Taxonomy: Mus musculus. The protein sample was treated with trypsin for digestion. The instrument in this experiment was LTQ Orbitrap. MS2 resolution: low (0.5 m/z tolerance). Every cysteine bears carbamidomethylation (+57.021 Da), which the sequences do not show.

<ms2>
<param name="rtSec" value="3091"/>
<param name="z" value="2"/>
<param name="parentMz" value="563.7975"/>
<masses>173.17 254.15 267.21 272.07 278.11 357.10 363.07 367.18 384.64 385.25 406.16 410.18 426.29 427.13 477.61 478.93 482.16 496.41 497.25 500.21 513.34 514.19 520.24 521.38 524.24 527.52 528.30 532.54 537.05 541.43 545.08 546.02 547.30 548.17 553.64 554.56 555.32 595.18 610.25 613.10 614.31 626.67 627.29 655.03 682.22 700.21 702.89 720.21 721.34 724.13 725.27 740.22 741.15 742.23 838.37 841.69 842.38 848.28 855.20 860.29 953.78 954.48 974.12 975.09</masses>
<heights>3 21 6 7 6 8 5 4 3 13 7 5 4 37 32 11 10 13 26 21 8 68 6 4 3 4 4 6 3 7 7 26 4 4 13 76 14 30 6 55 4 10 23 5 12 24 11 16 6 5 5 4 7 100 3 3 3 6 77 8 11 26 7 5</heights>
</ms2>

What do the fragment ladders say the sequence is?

Precursor at m/z 563.7975 and 2+, hence neutral mass 1125.580 Da.

The y series goes from the C-terminus, and its starting value is water plus a proton (19.018):
y2 267.21: +248.19 = a gap (could be F + T, or M(+15.99) + T, in either order)
y3 427.13: +159.92 = C(+57.02)
y4 514.19: +87.06 = S
y5 627.29: +113.10 = L/I
y6 742.23: +114.94 = D
y7 855.20: +112.97 = L/I
y8 954.48: +99.28 = V
Intact peptide (MH+) less the final y ion: 172.11 = a gap (could be A + T, or D + G, in either order)

b-ion ladder, read starting at the N-terminus, from a single proton (1.007):
b2 173.17: +172.16 = a gap (could be A + T, or D + G, in either order)
b3 272.07: +98.90 = V
b4 385.25: +113.18 = L/I
b5 500.21: +114.96 = D
b7 700.21: +200.00 = a gap (could be A + E, or L/I + S, or T + V, in either order)
b8 860.29: +160.08 = C(+57.02)
From: last b ion; to: whole peptide (MH+ - H2O); difference: 248.29 = a gap (could be F + T, or M(+15.99) + T, in either order)

Result: [gap 172.16]VLDLSC[gap 248.19], incomplete where a mass is shown. Leu and Ile weigh the same, so both are written L.

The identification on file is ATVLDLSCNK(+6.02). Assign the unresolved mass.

172.16: AT, 172.085 by calculation
248.19: NK(+6.02), 248.158 by calculation
Total: 1125.580 Da calculated, 1125.580 Da from the precursor.

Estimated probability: 99%
Matched peaks:
ion	m/z
y6	742.23
y7	855.20
precursor-H2O++	554.56
y4	514.19
y3	427.13
y8++	477.61
y4-NH3	497.25
y8	954.48
b7	700.21
y5	627.29
b5	500.21
b3-H2O	254.15
b4	385.25
b7-H2O	682.22
b5-H2O	482.16
a4	357.10
b8	860.29
b3	272.07
y2	267.21
y5-NH3	610.25
y6-NH3	725.27
y3-NH3	410.18
b4-H2O	367.18
y7-NH3	838.37
b2	173.17
b8-H2O	842.38